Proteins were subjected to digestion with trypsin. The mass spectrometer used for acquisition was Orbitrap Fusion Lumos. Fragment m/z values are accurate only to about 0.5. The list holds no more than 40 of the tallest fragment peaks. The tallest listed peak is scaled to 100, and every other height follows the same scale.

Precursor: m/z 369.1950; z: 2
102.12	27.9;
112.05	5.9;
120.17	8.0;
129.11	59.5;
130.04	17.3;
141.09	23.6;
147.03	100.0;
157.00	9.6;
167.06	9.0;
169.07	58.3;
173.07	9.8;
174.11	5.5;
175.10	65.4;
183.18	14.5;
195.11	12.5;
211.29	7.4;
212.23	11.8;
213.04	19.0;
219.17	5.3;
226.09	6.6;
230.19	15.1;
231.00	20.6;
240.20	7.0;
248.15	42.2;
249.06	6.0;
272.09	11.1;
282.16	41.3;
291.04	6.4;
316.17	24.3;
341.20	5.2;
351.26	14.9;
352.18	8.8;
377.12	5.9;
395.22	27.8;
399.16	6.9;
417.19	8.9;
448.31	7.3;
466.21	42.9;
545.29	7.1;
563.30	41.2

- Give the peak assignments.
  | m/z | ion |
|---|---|
| 120.17 | imm F |
| 129.11 | y1-H2O |
| 147.03 | a2 or y1 |
| 157.00 | b2-H2O |
| 175.10 | b2 |
| 230.19 | y2-H2O |
| 248.15 | y2 |
| 272.09 | b3 |
| 282.16 | y5++ |
| 377.12 | y3-H2O |
| 395.22 | y3 |
| 448.31 | y4-H2O |
| 466.21 | y4 |
| 545.29 | y5-H2O |
| 563.30 | y5 |

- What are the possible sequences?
  SSPAFTK [98%]

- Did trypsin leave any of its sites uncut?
  None were missed.